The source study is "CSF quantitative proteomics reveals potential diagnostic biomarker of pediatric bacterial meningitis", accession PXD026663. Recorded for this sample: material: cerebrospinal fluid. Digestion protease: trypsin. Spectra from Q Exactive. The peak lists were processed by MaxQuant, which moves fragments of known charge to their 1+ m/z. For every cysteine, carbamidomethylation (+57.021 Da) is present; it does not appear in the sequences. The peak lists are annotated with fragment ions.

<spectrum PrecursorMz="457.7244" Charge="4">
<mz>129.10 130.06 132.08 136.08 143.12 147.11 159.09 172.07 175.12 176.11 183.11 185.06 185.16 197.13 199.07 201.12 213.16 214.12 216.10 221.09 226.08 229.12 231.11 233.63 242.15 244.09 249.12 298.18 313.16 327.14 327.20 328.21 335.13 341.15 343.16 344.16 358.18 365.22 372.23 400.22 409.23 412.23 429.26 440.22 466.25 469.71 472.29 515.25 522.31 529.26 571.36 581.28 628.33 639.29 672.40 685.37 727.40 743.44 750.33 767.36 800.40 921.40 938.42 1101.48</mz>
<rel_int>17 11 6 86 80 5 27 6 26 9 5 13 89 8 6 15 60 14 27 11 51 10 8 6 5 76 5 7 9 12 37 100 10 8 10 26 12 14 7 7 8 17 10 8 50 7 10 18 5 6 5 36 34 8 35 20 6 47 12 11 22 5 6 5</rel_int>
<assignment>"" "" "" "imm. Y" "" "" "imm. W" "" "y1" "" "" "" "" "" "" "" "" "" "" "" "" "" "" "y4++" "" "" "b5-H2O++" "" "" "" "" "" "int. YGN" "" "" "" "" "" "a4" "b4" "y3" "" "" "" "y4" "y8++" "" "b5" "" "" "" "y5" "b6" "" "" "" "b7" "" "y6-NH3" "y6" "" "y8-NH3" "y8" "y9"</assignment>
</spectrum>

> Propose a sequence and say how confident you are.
{"DGKVDIVYGNWN[Deamidated]GPHR": "firm, 99%"}

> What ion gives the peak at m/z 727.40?
The annotation at m/z 727.40 is b7, which stands for the first 7 residues (DGKVDIV), charge 1+.